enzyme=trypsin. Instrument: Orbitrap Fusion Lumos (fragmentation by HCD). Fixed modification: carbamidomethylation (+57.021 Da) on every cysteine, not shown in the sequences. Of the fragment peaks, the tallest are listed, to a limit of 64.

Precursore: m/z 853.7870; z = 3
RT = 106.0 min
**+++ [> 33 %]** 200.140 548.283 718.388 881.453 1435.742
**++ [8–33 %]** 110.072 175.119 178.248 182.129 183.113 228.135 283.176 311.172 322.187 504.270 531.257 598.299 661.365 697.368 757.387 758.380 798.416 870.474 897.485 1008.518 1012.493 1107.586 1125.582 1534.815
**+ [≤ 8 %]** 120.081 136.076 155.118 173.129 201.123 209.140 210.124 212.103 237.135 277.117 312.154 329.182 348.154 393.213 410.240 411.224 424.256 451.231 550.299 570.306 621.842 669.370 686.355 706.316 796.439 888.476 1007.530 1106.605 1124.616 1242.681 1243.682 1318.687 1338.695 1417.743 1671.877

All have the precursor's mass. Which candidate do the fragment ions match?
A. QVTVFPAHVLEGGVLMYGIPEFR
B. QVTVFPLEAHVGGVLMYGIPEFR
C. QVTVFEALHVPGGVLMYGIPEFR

Chosen: C (QVTVFEALHVPGGVLMYGIPEFR). b and y ions matched to peaks: 12 for A, 12 for B and 17 for C.

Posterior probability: 0.99
Annotated peaks: 110.072 -> imm. H, 120.081 -> imm. F, 136.076 -> imm. Y, 173.129 -> int(VT-CO), 175.119 -> y1, 183.113 -> int(VT-H2O), 200.140 -> a2, 201.123 -> int(VT), 209.140 -> int(HV-CO), 210.124 -> b2-H2O, 212.103 -> int(PGG), 228.135 -> b2, 237.135 -> int(HV), 277.117 -> int(FE), 311.172 -> b3-H2O, 312.154 -> b3-NH3, 322.187 -> y2, 329.182 -> b3, 348.154 -> int(FEA), 410.240 -> b4-H2O, 411.224 -> b4-NH3, 424.256 -> int(PGGVL), 451.231 -> y3, 504.270 -> b9-H2O²⁺, 531.257 -> y4-NH3, 548.283 -> y4, 661.365 -> y5, 686.355 -> b6-H2O, 718.388 -> y6, 757.387 -> b7-H2O, 758.380 -> b7-NH3, 870.474 -> b8-H2O, 881.453 -> y7, 888.476 -> b8, 1007.530 -> b9-H2O, 1008.518 -> b9-NH3, 1012.493 -> y8, 1106.605 -> b10-H2O, 1107.586 -> b10-NH3, 1124.616 -> b10, 1125.582 -> y9, 1318.687 -> b13-NH3, 1338.695 -> y12, 1417.743 -> b14-NH3, 1435.742 -> y13, 1534.815 -> y14, 1671.877 -> y15